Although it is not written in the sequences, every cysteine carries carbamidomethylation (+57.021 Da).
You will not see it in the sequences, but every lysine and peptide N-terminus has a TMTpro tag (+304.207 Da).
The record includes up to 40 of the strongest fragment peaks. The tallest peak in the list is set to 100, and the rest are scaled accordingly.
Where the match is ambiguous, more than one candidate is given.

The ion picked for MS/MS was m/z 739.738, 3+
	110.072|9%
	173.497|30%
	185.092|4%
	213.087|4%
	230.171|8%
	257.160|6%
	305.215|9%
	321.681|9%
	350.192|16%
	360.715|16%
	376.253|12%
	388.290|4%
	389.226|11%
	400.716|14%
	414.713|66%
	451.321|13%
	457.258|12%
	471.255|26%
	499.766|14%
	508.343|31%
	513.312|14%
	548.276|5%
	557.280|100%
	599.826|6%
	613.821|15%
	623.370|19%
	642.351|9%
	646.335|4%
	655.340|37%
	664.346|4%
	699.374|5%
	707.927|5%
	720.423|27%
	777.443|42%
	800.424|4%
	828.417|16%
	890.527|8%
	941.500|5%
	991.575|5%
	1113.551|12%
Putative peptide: AHEGEIGDLTLGPDGK
Est. probability: 0.99
Chemical formula: C84[13C]14H159N21[15N]4O32
Bonds covered: 15 of 15
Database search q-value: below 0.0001
Taxon: Mus musculus
Ions assigned:
y1: 451.321
y2: 508.343
y3: 623.370
y4: 720.423
y4²⁺: 360.715
y5: 777.443
y5²⁺: 389.226
y6: 890.527
y7: 991.575
b1: 376.253
b2: 513.312
b2²⁺: 257.160
b3: 642.351
b3²⁺: 321.681
b4: 699.374
b4²⁺: 350.192
b5: 828.417
b5²⁺: 414.713
b6: 941.500
b6²⁺: 471.255
b7²⁺: 499.766
b8: 1113.551
b8²⁺: 557.280
b9²⁺: 613.821
b10²⁺: 664.346
b8-H2O²⁺: 548.276
b10-H2O²⁺: 655.340
a5: 800.424
int. PD-CO: 185.092
int. PD: 213.087
immonium H: 110.072
cleaved tag: 305.215

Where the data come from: Sample source (organism): Mus musculus. Digestion: trypsin. Fragmentation was carried out by HCD, with Orbitrap Fusion as the instrument.